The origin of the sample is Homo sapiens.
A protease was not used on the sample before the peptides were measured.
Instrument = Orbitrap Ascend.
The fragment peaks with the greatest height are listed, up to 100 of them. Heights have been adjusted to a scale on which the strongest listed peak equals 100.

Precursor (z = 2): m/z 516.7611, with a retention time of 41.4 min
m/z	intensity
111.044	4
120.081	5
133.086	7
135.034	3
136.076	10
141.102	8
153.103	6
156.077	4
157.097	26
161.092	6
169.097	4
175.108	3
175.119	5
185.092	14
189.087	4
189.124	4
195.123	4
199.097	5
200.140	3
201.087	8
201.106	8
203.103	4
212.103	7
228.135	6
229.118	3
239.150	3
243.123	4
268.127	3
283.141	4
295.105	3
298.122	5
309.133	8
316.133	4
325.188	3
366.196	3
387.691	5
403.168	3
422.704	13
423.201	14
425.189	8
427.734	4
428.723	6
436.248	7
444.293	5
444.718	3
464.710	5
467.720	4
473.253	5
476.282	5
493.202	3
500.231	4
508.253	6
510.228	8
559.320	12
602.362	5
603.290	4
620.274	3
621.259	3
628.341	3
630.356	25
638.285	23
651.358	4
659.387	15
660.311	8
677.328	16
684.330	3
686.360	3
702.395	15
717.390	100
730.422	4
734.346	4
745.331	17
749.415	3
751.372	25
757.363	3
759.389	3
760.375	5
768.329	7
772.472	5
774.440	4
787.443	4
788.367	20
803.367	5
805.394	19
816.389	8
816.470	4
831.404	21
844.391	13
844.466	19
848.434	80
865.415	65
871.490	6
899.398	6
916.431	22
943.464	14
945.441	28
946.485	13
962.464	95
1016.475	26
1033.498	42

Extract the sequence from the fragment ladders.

The precursor at m/z 516.7611, charge 2+, has a neutral mass of 1031.508 Da.

Reading from the C-terminal end, the y series starts at water plus a proton (19.018):
y2 189.124: +170.106 = a gap that fits A + V, or G + L/I (order open)
y4 444.293: +255.169 = a gap that fits R + V (order open)
y5 559.320: +115.027 = D
y6 630.356: +71.036 = A
y7 717.390: +87.034 = S
y8 848.434: +131.044 = M
Between the last y ion and the whole peptide (MH+): 184.08 = a gap that fits P + S (order open)

Beginning at a proton (1.007), read the b ions from the N-terminus:
b2 185.092: +184.085 = a gap that fits P + S (order open)
b3 316.133: +131.041 = M
b4 403.168: +87.035 = S
b ion 745.331: +342.163 = a gap that fits R + W (order open)
b ion 943.464: +198.133 = perhaps V + V
MH+ minus water minus the last b ion: 71.04 = A

b 745.331 plus y 444.293 differs from the neutral mass plus two protons by 156.10 = R
b 745.331 plus y 189.124 differs from the neutral mass plus two protons by 99.07 = V
b 943.464 plus y 189.124 differs from the neutral mass plus two protons by 99.07 = V

Putting the steps together: <gap 184.085>MSADRVVA. This is not a full sequence.

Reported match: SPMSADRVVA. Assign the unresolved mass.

184.085: SP, 184.085 by calculation
Its calculated mass is 1031.507 Da, and the precursor gives 1031.508.

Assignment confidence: 0.99
Labelled peaks: 189.124: y2; 444.293: y4; 559.320: y5; 630.356: y6; 717.390: y7; 848.434: y8; 185.092: b2; 316.133: b3; 403.168: b4; 745.331: b7; 422.704: b8++; 943.464: b9; 831.404: y8-NH3; 298.122: b3-H2O; 157.097: a2; 508.253: p-NH3++